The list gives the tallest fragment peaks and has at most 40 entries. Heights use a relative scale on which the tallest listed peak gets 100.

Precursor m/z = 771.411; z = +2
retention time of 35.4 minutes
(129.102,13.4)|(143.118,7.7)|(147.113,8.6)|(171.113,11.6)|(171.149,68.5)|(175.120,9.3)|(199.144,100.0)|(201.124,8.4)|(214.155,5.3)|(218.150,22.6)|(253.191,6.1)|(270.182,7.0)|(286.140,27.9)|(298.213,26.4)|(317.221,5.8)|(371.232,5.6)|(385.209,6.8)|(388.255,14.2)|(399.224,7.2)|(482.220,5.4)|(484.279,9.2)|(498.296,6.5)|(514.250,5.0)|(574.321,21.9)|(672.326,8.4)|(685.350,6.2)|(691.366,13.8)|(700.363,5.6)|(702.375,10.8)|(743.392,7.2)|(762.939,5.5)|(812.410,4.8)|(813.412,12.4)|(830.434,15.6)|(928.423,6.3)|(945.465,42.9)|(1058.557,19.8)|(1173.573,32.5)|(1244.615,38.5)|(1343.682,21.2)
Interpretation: VVVADIDQQGEAVAK (prob. 99%)
Molecular formula: C66H112N18O24
Calculated mass: 1540.8097 Da
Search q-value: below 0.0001
Species: Frankia alni
Precursor neutral mass: 1540.807 Da
Order not fixed by the main ion series: G10-E11
Fragment ions: 147.113 y1, 218.150 y2, 317.221 y3, 388.255 y4, 574.321 y6, 702.375 y7, 830.434 y8, 945.465 y9, 1058.557 y10, 1173.573 y11, 1244.615 y12, 1343.682 y13, 199.144 b2, 298.213 b3, 484.279 b5, 129.102 y1-H2O, 201.124 y2-NH3, 371.232 y4-NH3, 685.350 y7-NH3, 813.412 y8-NH3, 928.423 y9-NH3, 171.149 a2, 143.118 internal VA-CO, 171.113 internal VA, 270.182 internal VVA, 286.140 internal VAD, 385.209 internal VVAD, 399.224 internal VADI

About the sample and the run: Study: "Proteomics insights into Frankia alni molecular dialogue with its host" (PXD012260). The sample material stems from Frankia alni ACN14a. Sample conditions: strain: ACN14a. Digestion: trypsin. The mass spectrometer used for acquisition was Q Exactive.